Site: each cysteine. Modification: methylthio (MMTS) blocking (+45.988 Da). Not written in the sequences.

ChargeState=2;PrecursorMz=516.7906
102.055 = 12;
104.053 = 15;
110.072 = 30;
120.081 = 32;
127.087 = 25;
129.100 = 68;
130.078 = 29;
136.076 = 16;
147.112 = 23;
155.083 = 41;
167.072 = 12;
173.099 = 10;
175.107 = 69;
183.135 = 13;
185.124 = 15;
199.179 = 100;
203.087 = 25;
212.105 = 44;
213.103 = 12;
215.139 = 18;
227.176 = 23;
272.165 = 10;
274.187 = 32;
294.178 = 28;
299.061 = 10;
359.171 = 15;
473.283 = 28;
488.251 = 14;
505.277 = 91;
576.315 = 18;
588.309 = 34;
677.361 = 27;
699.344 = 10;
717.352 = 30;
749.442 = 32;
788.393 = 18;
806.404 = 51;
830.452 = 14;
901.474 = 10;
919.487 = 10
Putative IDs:
1) IIETAPNFK (99%)
Molecular formula: C48H77N11O14; Cleavages seen: 7 of 8; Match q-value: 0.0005; From protein: Elongation factor P (efp, A8FKX4); Protein's organism: Campylobacter jejuni; Residues whose order the peaks leave open: P6-N7
Marked peaks:
ion	m/z
y(1)	147.112
y(2)	294.178
y(4)	505.277
y(5)	576.315
y(6)	677.361
y(7)	806.404
y(8)	919.487
b(2)	227.176
y(4)-NH3	488.251
y(7)-H2O	788.393
y(8)-H2O	901.474
a(2)	199.179
internal PN	212.105
internal PNF	359.171
immonium E	102.055
immonium F	120.081

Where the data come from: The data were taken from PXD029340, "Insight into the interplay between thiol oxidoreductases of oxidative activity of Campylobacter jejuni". Taxonomy: Campylobacter jejuni subsp. jejuni 81116. Sample details: strain: 81116; genome: CP000814; material: cells; extract: periplasmic proteins (osmotic shock, TCA precipitation); medium: BHI with 5% fetal bovine serum; time: 16-18 h; setting: microaerobic, 37 °C. The proteins were cleaved with trypsin. Data acquired on Q Exactive.